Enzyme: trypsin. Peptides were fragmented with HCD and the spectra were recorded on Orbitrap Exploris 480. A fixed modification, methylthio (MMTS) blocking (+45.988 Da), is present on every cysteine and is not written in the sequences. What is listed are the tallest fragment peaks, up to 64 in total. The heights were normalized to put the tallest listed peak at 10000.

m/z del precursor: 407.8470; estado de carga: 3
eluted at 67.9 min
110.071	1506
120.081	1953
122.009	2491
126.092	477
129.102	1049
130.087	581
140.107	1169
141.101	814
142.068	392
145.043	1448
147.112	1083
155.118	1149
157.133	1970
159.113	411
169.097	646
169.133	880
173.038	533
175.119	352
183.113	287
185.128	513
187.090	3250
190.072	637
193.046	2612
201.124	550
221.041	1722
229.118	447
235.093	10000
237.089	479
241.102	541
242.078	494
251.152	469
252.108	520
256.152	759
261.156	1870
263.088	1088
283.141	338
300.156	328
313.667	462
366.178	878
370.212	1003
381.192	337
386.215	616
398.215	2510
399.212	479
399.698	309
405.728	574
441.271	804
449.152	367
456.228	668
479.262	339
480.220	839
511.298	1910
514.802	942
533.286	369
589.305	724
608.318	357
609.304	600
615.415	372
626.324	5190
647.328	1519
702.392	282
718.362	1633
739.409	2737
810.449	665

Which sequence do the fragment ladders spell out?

Precursor (3+) at m/z 407.8470: neutral mass 1220.519 Da.

y-ion series, C-terminus onward, starting at 19.018 (water plus a proton):
y1 147.112: +128.094 = K
y2 261.156: +114.044 = N
y3 398.215: +137.059 = H
y4 511.298: +113.083 = L/I
y5 626.324: +115.026 = D
y6 739.409: +113.085 = L/I
y7 810.449: +71.040 = A
Step from the last y ion to MH+: 411.08 = a gap that this step does not resolve

What the steps support is [gap 411.08]ALDLHNK; they leave the rest open. L is written for L/I.

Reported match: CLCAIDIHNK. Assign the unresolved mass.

411.08 Da is C[+45.9877]LC[+45.9877], whose residues add up to 411.078.
The whole peptide comes to 1220.517 Da, against 1220.519 measured.

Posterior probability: 99%
Peak annotations: 147.112 y1, 261.156 y2, 398.215 y3, 511.298 y4, 256.152 y4²⁺, 626.324 y5, 313.667 y5²⁺, 739.409 y6, 370.212 y6²⁺, 810.449 y7, 405.728 y7²⁺, 480.220 y8²⁺, 263.088 b2, 129.102 y1-H2O, 130.087 y1-NH3, 381.192 y3-NH3, 608.318 y5-H2O, 609.304 y5-NH3, 122.009 a1, 235.093 a2, 157.133 int. AI-CO, 185.128 int. AI, 193.046 int. CA-CO, 201.124 int. ID-CO, 221.041 int. CA, 229.118 int. ID, 251.152 int. IH, 252.108 int. HN, 300.156 int. AID, 366.178 int. DIH, 449.152 int. CAID, 479.262 int. IDIH, 110.071 immonium H